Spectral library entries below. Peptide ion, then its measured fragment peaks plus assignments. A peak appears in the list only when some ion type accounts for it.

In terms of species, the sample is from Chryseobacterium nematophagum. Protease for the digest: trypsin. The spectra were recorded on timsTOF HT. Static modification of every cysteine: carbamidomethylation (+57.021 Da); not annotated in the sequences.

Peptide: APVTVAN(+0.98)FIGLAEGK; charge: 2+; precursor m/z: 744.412
315.1659 ... 6 (y3-H2O+)
351.2019 ... 34 (b4-H2O+)
369.2146 ... 22 (b4+)
404.2162 ... 14 (y4+)
450.2722 ... 31 (b5-H2O+)
468.2822 ... 20 (b5+)
517.3032 ... 12 (y5+)
539.3143 ... 7 (b6+)
574.3215 ... 53 (y6+)
636.3308 ... 8 (b7-H2O+)
654.3472 ... 8 (b7+)
687.4062 ... 15 (y7+)
699.8899 ... 16 (y14-H2O++)
735.9020 ... 9 (precursor-NH3++)
801.4219 ... 8 (b8+)
834.4704 ... 22 (y8+)
949.4973 ... 44 (y9+)
1020.5336 ... 99 (y10+)
1119.6021 ... 52 (y11+)
1202.6348 ... 6 (y12-H2O+)
1220.6572 ... 61 (y12+)
1319.7213 ... 15 (y13+)
1416.7764 ... 73 (y14+)
1487.8097 ... 100 (precursor+)
Confidence: high

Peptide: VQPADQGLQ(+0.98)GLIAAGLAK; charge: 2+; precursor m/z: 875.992
412.1817 ... 1 (internal QPAD)
459.2923 ... 1 (y5+)
530.3322 ... 2 (y6+)
582.2890 ... 1 (internal PADQGL)
639.3106 ... 1 (b6+)
643.4136 ... 2 (y7+)
813.5217 ... 4 (y9+)
942.5652 ... 3 (y10+)
1055.6405 ... 1 (y11+)
1112.6667 ... 5 (y12+)
1240.7198 ... 2 (y13+)
1355.7457 ... 1 (y14+)
1505.8274 ... 4 (y16-H2O+)
1523.8478 ... 100 (y16+)
1651.9017 ... 3 (y17+)
1750.9731 ... 7 (precursor+)
Confidence: high

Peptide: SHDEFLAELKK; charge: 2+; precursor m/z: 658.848
225.0986 ... 1 (b2+)
275.2068 ... 2 (y2+)
340.1242 ... 3 (b3+)
388.2913 ... 3 (y3+)
469.1682 ... 4 (b4+)
517.3372 ... 2 (y4+)
588.2416 ... 2 (a5+)
588.3716 ... 4 (y5+)
615.3367 ... 4 (y10++)
616.2339 ... 6 (b5+)
701.3250 ... 2 (a6+)
701.4561 ... 4 (y6+)
729.3212 ... 4 (b6+)
800.3598 ... 3 (b7+)
848.5272 ... 4 (y7+)
901.4067 ... 1 (a8+)
911.3867 ... 1 (b8-H2O+)
929.4003 ... 8 (b8+)
977.5658 ... 5 (y8+)
1042.4811 ... 4 (b9+)
1092.5951 ... 18 (y9+)
1316.6866 ... 100 (precursor+)
Confidence: high